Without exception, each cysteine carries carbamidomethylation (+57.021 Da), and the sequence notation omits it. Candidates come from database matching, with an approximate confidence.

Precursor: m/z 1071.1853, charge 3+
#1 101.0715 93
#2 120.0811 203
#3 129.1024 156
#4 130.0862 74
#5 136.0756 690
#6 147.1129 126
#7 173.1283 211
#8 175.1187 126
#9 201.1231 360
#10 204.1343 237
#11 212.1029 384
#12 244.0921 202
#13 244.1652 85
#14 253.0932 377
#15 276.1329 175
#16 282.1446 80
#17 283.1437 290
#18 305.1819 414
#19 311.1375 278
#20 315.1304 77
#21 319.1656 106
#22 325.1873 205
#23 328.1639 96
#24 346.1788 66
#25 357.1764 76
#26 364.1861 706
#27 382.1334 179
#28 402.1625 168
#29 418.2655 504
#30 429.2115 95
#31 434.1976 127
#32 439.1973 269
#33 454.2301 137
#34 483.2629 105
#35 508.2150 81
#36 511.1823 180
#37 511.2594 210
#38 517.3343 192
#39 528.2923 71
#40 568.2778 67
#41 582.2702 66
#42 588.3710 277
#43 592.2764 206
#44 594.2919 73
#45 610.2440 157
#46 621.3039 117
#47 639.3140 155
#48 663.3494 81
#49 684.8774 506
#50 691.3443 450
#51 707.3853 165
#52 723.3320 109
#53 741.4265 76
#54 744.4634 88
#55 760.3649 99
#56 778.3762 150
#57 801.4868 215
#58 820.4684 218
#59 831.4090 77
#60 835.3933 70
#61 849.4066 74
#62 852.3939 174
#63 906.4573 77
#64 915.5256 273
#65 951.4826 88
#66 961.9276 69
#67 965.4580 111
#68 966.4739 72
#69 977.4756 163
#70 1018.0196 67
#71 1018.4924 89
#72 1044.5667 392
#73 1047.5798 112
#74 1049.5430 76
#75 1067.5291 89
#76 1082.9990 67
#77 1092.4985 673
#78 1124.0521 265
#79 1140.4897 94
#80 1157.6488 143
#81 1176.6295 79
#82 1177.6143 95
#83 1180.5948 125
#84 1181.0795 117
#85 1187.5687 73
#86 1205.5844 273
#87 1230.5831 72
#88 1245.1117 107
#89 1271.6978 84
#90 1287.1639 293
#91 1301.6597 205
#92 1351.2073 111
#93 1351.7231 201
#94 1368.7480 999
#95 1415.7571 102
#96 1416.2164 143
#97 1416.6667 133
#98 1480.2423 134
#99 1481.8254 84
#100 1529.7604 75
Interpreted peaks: 101.0715 [imm. Q]; 136.0756 [imm. Y]; 175.1187 [y1]; 253.0932 [b2]; 357.1764 [int LEN]; 382.1334 [b3]; 511.1823 [b4]; 610.2440 [b5]; 707.3853 [y6]; 723.3320 [b6]; 820.4684 [y7]; 961.9276 [b16(2+)]; 965.4580 [b8]; 1018.0196 [y17(2+)]; 1047.5798 [y9]; 1082.9990 [b18(2+)]; 1124.0521 [y19(2+)]; 1176.6295 [y10]; 1180.5948 [y20(2+)]; 1245.1117 [y21(2+)]; 1271.6978 [y11-H2O]; 1301.6597 [y22(2+)]; 1351.2073 [y23(2+)]; 1480.2423 [y25(2+)]
Top candidate: DHEEVLEIPDRDSEEELENIIGQIAYR 99%
PTMs: none; Monoisotopic mass: 3210.5317 Da; Error: +0.7 ppm; Matched intensity: 21%; Cleavages seen: 14 of 26; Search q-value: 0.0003; Protein: Band 3 anion transport protein (Slc4a1, P04919); Residues: 6-32

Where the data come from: Derived from Mus musculus. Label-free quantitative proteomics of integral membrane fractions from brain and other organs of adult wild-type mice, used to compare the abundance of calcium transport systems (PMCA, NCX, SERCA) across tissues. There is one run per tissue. The sample: genotype: wild type; material: heart; extract: integral membrane fraction (carbonate-extracted); time: adult. Protease used: trypsin.